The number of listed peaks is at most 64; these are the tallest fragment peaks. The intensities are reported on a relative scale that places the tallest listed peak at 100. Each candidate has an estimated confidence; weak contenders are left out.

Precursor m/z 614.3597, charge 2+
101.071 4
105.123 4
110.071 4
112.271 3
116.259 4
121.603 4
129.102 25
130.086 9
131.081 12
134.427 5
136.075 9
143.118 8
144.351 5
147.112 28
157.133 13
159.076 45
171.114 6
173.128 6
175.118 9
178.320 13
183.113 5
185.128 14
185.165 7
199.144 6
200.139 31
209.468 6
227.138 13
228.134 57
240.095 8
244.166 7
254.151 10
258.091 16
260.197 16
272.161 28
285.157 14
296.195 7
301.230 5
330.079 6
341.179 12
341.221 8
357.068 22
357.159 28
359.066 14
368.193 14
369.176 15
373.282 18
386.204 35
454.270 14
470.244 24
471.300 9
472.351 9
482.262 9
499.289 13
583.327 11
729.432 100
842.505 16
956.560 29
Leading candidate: TGINLPC(+57.02)VLLK
Certainty: confident
Alternative assignments: none close
Mods: carbamidomethylation on C7 | Share of listed intensity explained: 72% | Backbone bonds with an ion: 8 of 10 | Neutral mass: 1226.705 Da
Marked peaks: 129.102 is y1-H2O+, 130.086 is y1-NH3+, 131.081 is a2+, 143.118 is int(GI-CO), 147.112 is y1+, 159.076 is b2+, 171.114 is int(GI), 200.139 is int(IN-CO), 228.134 is int(IN), 244.166 is a3+, 254.151 is b3-H2O+, 258.091 is int(PC(+57.02)), 260.197 is y2+, 272.161 is b3+, 285.157 is int(GIN), 341.221 is int(INL), 357.159 is int(PC(+57.02)V), 368.193 is b4-H2O+, 369.176 is b4-NH3+, 373.282 is y3+, 386.204 is b4+, 470.244 is int(LPC(+57.02)V), 472.351 is y4+, 482.262 is b5-NH3+, 499.289 is b5+, 583.327 is int(PC(+57.02)VLL), 729.432 is y6+, 956.560 is y8+

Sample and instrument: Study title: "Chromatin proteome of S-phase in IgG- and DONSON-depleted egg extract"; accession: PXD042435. Species of origin: Xenopus laevis. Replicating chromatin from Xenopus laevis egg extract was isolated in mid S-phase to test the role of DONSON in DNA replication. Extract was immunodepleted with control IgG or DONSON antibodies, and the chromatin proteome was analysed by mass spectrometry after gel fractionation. Sample details: material: egg extract replicating chromatin; fraction: band 07. Proteins were digested with trypsin. Acquired on Orbitrap Fusion Lumos.